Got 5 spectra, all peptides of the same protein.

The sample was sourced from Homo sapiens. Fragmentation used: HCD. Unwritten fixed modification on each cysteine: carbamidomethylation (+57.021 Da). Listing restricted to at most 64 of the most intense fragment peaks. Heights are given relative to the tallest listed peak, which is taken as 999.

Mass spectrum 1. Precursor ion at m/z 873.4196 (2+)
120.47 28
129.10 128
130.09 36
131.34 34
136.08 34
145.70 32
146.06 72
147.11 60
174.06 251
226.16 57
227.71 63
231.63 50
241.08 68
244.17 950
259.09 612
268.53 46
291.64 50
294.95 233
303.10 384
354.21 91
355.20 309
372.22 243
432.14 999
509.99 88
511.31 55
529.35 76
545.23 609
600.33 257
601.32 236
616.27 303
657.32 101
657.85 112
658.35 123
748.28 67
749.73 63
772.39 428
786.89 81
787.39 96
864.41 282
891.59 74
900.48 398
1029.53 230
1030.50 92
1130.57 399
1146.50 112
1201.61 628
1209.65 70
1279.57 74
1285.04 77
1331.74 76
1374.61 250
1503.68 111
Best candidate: [Acetyl]-MEELATEKGDLDQPK - 99%
Fragment annotation:
129.10,y1-H2O
130.09,y1-NH3
146.06,a1
147.11,y1
174.06,b1
226.16,y2-H2O
241.08,EE-H2O internal
244.17,y2
259.09,EE internal
303.10,b2
354.21,y3-H2O
355.20,y3-NH3
372.22,y3
432.14,b3
545.23,b4
600.33,y5
616.27,b5
657.85,y12 2+
658.35,y12 2+ M+1
772.39,y7
786.89,y14 2+
864.41,precursor-H2O 2+
900.48,y8
1029.53,y9
1130.57,y10
1146.50,b10
1201.61,y11
1374.61,b12

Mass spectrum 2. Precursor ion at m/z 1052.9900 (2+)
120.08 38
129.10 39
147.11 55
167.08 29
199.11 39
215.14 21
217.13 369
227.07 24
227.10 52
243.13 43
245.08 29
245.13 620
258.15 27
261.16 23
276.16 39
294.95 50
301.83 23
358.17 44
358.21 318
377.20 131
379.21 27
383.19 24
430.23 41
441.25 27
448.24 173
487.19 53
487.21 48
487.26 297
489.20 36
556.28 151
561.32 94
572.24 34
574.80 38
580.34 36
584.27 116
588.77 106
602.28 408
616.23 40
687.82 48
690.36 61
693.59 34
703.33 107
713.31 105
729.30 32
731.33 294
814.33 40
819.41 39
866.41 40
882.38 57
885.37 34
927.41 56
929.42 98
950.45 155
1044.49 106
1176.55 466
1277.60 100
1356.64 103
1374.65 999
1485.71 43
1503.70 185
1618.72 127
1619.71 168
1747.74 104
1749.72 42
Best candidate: PFLEDEPTPEMEELATEK - 99%
Fragment annotation:
120.08,F immonium
129.10,y1-H2O
147.11,y1
199.11,PT internal
215.14,LE-CO internal
217.13,a2
227.07,ED-H2O internal
227.10,EP internal
243.13,LE internal
245.08,ED internal
245.13,b2
258.15,y2-H2O
261.16,FL internal
276.16,y2
358.21,b3
377.20,y3
430.23,y4-H2O
448.24,y4
487.26,b4
561.32,y5
584.27,b5-H2O
588.77,y10 2+
602.28,b5
616.23,PEMEE internal
687.82,y12 2+
690.36,y6
703.33,a6
713.31,b6-H2O
731.33,b6
819.41,y7
929.42,b8
950.45,y8
1044.49,precursor-NH3 2+
1176.55,y10
1277.60,y11
1356.64,y12-H2O
1374.65,y12
1503.70,y13
1618.72,y14
1747.74,y15

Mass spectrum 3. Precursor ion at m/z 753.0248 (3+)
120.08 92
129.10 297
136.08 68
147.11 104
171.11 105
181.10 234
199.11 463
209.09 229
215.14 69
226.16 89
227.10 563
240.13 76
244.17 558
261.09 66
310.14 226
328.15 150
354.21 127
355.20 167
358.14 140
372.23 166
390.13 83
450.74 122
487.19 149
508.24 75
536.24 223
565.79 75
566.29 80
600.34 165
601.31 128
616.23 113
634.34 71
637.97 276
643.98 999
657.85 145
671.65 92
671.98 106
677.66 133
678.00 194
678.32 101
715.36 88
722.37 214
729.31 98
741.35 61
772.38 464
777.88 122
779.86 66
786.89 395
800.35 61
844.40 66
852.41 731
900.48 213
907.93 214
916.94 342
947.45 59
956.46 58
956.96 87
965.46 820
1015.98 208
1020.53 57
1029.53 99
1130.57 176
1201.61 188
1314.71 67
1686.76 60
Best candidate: EPTPEMEELATEKGDLDQPK - 99%
Fragment annotation:
129.10,y1-H2O
147.11,y1
199.11,a2
209.09,b2-H2O
226.16,y2-H2O
227.10,b2
244.17,y2
261.09,EM internal
310.14,b3-H2O
328.15,b3
354.21,y3-H2O
355.20,y3-NH3
358.14,PEM internal
372.23,y3
390.13,EME internal
450.74,y8 2+
487.19,PEME internal
536.24,b5-H2O
565.79,y10 2+
566.29,y10 2+ M+1
600.34,y5
601.31,y11 2+
616.23,PEMEE internal
643.98,y17 3+
657.85,y12 2+
677.66,y18 3+
678.00,y18 3+ M+1
715.36,y6
722.37,y13 2+
729.31,PEMEEL internal
772.38,y7
777.88,y14-H2O 2+
786.89,y14 2+
852.41,y15 2+
900.48,y8
907.93,y16-H2O 2+
916.94,y16 2+
956.46,y17-H2O 2+
956.96,y17-NH3 2+
965.46,y17 2+
1015.98,y18 2+
1029.53,y9
1130.57,y10
1201.61,y11

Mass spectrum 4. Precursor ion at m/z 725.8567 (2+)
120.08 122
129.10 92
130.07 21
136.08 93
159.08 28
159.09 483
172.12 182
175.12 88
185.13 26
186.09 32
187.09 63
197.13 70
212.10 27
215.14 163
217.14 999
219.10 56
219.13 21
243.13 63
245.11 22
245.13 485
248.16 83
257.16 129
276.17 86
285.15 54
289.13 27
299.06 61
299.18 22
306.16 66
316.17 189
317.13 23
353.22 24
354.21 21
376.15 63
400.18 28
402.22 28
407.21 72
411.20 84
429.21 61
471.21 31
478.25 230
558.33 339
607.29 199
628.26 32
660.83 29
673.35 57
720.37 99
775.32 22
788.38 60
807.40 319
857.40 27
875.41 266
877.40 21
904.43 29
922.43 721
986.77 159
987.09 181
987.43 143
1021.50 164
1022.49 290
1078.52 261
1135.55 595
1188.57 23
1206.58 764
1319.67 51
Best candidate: MLAGGVDSLEAMTR - 99%
Fragment annotation:
175.12,y1
185.13,LA internal
186.09,AGG internal
215.14,LE-CO internal
217.14,a2
243.13,LE internal
245.13,b2
276.17,y2
285.15,AGGV internal
316.17,b3
407.21,y3
478.25,y4
607.29,y5
720.37,y6
807.40,y7
904.43,y8-H2O
922.43,y8
1021.50,y9
1078.52,y10
1135.55,y11
1188.57,y12-H2O
1206.58,y12
1319.67,y13

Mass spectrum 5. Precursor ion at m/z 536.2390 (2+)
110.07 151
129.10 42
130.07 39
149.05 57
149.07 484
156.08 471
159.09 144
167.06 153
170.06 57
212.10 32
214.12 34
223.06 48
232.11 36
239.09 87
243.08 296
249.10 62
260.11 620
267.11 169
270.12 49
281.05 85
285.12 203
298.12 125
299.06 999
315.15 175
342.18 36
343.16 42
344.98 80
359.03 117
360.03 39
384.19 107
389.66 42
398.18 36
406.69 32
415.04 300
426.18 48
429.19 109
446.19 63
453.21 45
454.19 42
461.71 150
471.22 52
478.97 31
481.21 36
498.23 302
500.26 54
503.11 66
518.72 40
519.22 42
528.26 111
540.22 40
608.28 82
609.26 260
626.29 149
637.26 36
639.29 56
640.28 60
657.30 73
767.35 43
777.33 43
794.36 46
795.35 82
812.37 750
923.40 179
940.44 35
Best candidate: MQWQNVEH - 99%
Fragment annotation:
110.07,H immonium
156.08,y1
159.09,W immonium
214.12,NV internal
232.11,a2
243.08,b2-NH3
260.11,b2
267.11,y2-H2O
285.12,y2
315.15,QW internal
342.18,QNV internal
343.16,NVE internal
384.19,y3
398.18,y6-NH3 2+
406.69,y6 2+
429.19,WQN internal
446.19,b3
461.71,y7-H2O 2+
471.22,QNVE internal
481.21,y4-NH3
498.23,y4
528.26,WQNV internal
608.28,y5-H2O
609.26,y5-NH3
626.29,y5
794.36,y6-H2O
795.35,y6-NH3
812.37,y6
923.40,y7-NH3

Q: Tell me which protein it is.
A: Vacuolar protein sorting-associated protein 53 homolog (VPS53, Q5VIR6).

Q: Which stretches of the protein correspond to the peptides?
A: MLAGGVDSLEAMTR (154-167), PFLEDEPTPEMEELATEK (384-401), EPTPEMEELATEKGDLDQPK (389-408), MEELATEKGDLDQPK (394-408), MQWQNVEH (623-630).

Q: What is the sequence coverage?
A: Together they cover 47 out of 832 residues (6%).